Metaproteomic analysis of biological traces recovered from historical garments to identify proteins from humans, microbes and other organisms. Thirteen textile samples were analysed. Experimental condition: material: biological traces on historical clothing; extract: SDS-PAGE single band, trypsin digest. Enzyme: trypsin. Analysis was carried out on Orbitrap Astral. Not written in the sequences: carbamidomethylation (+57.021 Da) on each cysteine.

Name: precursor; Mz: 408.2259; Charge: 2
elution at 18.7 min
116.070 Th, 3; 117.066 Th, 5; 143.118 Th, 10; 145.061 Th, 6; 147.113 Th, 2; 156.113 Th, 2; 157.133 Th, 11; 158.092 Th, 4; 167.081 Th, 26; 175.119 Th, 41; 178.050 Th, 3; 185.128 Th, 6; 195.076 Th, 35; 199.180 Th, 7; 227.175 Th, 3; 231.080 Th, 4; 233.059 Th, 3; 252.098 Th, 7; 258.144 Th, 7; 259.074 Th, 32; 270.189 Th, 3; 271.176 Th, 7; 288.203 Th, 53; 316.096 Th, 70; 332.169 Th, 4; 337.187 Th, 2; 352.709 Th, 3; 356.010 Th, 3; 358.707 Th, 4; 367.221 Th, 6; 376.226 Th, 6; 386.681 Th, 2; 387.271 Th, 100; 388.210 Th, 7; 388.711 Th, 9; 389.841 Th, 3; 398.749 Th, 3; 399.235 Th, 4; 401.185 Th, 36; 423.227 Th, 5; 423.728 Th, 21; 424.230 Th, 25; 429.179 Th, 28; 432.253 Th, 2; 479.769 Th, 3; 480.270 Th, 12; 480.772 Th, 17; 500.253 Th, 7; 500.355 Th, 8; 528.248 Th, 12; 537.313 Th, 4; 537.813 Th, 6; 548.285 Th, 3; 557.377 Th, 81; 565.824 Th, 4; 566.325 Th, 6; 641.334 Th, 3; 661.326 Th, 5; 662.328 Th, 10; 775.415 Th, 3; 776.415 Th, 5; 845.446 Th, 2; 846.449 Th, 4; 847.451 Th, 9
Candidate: [Gln->pyro-Glu]-QM[Oxidation]IGVIR (55%) / [Gln->pyro-Glu]-QM[Oxidation]GIVIR (40%)
The peaks leave doubt about the order of one residue pair.
Assignments under the best match:
mz,ion
158.09,y1-NH3
175.12,y1
195.08,b2-CH4SO
231.08,a2
259.07,b2
271.18,y2-NH3
288.20,y2
352.71,y6 2+
376.23,prec-CH4SO 2+
387.27,y3
401.19,a4
429.18,b4
500.25,a5
528.25,b5
557.38,y5
641.33,b6